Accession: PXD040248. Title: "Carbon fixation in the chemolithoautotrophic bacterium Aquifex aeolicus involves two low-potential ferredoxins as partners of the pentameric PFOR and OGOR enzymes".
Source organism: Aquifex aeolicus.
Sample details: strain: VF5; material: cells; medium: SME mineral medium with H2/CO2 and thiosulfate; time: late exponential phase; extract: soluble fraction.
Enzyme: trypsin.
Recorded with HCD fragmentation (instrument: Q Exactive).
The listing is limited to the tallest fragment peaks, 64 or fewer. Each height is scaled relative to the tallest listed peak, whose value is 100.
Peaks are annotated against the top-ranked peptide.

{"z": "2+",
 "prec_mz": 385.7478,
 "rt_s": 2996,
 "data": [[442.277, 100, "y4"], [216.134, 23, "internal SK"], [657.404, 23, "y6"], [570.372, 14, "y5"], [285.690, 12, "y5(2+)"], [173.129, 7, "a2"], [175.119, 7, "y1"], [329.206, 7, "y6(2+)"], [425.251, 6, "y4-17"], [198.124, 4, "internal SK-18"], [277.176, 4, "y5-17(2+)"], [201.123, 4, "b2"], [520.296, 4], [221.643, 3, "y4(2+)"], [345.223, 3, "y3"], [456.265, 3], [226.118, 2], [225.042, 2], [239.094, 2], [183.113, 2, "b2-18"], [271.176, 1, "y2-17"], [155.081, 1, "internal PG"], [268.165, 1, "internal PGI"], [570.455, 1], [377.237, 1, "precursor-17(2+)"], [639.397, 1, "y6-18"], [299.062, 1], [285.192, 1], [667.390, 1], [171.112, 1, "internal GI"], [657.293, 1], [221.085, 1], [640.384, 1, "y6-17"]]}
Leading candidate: LSKPGIR (prob. 0.99)
Chemical formula: C34H63N11O9 | Protein: Succinate--CoA ligase subunit beta (ENJ61_08030, A0A7C5Q0F7) | Location: 182-188 | Protein's organism: Aquifex aeolicus | Neutral mass: 769.481 Da | Specificity: one end was not made by the enzyme | Stretches of unproven order: G5-I6